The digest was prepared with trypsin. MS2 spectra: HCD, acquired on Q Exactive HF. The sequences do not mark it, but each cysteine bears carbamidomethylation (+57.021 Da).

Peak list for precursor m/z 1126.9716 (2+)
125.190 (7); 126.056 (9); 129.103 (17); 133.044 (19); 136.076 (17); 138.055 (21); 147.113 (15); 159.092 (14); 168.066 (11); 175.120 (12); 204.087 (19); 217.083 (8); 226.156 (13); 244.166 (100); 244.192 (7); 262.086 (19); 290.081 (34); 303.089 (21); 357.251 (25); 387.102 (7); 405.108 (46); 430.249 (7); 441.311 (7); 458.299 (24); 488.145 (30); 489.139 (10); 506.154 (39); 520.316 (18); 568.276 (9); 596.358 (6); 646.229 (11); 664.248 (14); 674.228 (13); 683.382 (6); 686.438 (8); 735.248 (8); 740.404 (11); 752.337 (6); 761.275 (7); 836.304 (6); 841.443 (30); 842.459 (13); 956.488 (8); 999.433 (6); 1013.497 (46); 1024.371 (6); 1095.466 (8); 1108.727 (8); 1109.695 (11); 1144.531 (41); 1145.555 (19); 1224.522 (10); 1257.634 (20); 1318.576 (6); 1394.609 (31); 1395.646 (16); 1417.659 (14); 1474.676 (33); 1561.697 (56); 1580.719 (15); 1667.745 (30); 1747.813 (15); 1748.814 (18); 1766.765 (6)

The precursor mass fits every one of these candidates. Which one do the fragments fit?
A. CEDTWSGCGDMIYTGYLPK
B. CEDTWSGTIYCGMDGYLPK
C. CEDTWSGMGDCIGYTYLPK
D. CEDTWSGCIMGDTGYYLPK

(D)
For the b and y ions, the match counts are 14 for A, 12 for B, 13 for C and 19 for D.

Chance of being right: 0.99
Peak assignments: 129.103: y1-H2O; 133.044: a1; 136.076: immonium Y; 147.113: y1; 159.092: immonium W; 217.083: internal-DT; 226.156: y2-H2O; 244.166: y2; 262.086: a2; 290.081: b2; 357.251: y3; 387.102: b3-H2O; 405.108: b3; 488.145: b4-H2O; 506.154: b4; 520.316: y4; 674.228: b5-H2O; 683.382: y5; 740.404: y6; 836.304: b7; 841.443: y7; 956.488: y8; 1013.497: y9; 1144.531: y10; 1257.634: y11; 1417.659: y12; 1474.676: y13; 1561.697: y14; 1747.813: y15; 1748.814: y15 isotope